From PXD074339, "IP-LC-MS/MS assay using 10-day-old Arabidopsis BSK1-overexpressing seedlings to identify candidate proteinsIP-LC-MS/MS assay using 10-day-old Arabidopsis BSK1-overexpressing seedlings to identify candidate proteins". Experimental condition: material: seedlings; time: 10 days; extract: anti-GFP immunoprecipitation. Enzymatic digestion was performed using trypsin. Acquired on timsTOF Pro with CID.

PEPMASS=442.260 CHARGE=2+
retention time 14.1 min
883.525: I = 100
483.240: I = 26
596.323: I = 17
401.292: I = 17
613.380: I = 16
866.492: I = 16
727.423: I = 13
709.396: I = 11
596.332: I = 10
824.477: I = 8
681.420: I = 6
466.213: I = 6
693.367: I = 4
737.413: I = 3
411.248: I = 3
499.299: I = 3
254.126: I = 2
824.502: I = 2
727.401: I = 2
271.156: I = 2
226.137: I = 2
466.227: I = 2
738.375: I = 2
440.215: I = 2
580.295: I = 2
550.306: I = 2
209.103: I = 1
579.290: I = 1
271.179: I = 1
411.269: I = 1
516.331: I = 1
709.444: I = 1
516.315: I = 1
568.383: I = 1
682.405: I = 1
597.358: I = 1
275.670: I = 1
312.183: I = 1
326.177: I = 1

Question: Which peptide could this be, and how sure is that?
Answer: RNPDLIR - 0.99

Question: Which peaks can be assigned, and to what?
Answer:
m/z 401.29: y3
m/z 516.32: y4
m/z 613.38: y5
m/z 727.40: y6
m/z 271.16: b2
m/z 483.24: b4
m/z 596.32: b5
m/z 709.40: b6
m/z 271.18: y2-NH3
m/z 499.30: y4-NH3
m/z 596.33: y5-NH3
m/z 254.13: b2-NH3
m/z 466.21: b4-NH3
m/z 579.29: b5-NH3
m/z 883.53: p
m/z 326.18: int. PDL

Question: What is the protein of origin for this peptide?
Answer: Large ribosomal subunit protein eL6z (RPL6A, Q9FZ76), residues 12 to 18; the same sequence is also encoded elsewhere (other genes: 11).

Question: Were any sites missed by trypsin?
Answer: Count: 1. Location: after R1.

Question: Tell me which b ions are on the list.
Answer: b2, b4, b5 and b6.

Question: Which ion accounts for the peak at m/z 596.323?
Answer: The m/z 596.323 peak is b5, meaning the first 5 residues (RNPDL), charge 1+.